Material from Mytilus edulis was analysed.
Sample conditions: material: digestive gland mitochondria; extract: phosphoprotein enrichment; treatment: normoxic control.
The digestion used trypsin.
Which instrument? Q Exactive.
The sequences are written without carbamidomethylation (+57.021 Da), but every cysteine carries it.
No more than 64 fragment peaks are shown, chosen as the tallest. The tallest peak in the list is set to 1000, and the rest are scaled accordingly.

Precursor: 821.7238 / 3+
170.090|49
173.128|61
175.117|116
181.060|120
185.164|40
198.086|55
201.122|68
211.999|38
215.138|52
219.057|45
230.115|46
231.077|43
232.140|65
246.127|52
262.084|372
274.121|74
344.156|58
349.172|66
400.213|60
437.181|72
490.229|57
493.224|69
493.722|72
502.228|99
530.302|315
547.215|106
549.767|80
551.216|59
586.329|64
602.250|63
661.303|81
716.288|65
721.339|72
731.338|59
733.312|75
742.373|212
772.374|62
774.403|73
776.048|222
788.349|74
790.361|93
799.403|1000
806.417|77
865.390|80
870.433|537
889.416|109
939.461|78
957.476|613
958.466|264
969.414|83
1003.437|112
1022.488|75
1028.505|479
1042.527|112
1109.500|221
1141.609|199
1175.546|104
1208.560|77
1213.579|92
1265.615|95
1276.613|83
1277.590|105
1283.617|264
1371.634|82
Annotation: {"175.117": "y(1) +R", "530.302": "y(4) +QQV", "742.373": "y(6) +PD", "799.403": "y(7) +G", "400.213": "y(7)²⁺", "870.433": "y(8) +A", "957.476": "y(9) +S", "1028.505": "y(10) +A", "1175.546": "y(11) +M[+15.9949]", "1276.613": "y(12) +T", "262.084": "b(2) +NM[+15.9949]", "547.215": "b(5) +VDA", "788.349": "b(8) +IGA", "1003.437": "b(10) +NT", "939.461": "y(9)-H2O", "772.374": "y(15)-H2O²⁺", "198.086": "b(2)-CH4SO", "215.138": "int(TL)", "344.156": "int(GANT)"}
Interpretation: NM[+15.9949]VDAIGANTLATM[+15.9949]ASAGPDQQVR
Confidence: almost certain
Chemical formula: C99H167N31O38S2
Precursor neutral mass: 2462.150 Da
Order not fixed by the main ion series: N1-M2, V3-A5, I6-A8, N9-T10, L11-A12, P19-D20, Q21-V23